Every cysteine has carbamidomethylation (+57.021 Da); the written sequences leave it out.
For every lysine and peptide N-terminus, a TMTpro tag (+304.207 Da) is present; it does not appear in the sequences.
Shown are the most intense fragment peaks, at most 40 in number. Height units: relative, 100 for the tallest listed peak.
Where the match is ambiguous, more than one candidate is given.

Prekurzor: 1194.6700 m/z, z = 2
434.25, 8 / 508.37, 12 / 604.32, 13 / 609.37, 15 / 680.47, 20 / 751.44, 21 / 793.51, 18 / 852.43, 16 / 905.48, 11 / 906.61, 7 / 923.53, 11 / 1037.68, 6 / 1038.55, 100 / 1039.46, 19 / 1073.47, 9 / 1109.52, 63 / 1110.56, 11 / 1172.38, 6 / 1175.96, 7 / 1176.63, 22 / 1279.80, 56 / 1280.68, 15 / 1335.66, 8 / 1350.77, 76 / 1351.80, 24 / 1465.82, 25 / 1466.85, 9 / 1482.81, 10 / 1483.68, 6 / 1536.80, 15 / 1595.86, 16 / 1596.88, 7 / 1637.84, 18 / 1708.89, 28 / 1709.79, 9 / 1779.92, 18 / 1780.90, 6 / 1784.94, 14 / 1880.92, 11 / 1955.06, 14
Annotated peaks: y2 508.37 | y3 609.37 | y4 680.47 | y5 793.51 | y6 906.61 | y9 1279.80 | y10 1350.77 | y11 1465.82 | y12 1536.80 | y13 1637.84 | y14 1784.94 | y16 1955.06 | b1 434.25 | b3 604.32 | b4 751.44 | b5 852.43 | b6 923.53 | b7 1038.55 | b8 1109.52 | b10 1335.66 | b11 1482.81 | b12 1595.86 | b13 1708.89 | b14 1779.92 | b15 1880.92 | b6-H2O 905.48 | b7 13C 1039.46 | b8 13C 1110.56 | y9 13C 1280.68 | y10 13C 1351.80 | y11 13C 1466.85 | b11 13C 1483.68 | b12 13C 1596.88 | b13 13C 1709.79 | b14 13C 1780.90
Shortlist:
* EGLFTADAPEFLLATGK, 99%
Modifications: only the fixed ones | Monoisotopic mass: 2387.3234 Da | Error: +0.9 ppm | Matched intensity: 93% | Cleavages seen: 13 of 16 | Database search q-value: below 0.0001 | From protein: PNPLA domain-containing protein (KY5_6746c, A0A291QJW7) | Residues: 96-112 | Measured neutral mass: 2387.325 Da | Residues whose order the peaks leave open: G2-L3, P9-E10, G16-K17

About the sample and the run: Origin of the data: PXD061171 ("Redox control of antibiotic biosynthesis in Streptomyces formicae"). Sampled organism(s): Streptomyces formicae. Experimental condition: material: whole-cell biomass; medium: SFM agar; time: 5 days growth. Digestion: trypsin. Instrument used: Orbitrap Eclipse. Fragmentation used: CID. Expect fragment mass errors of up to 0.5 m/z.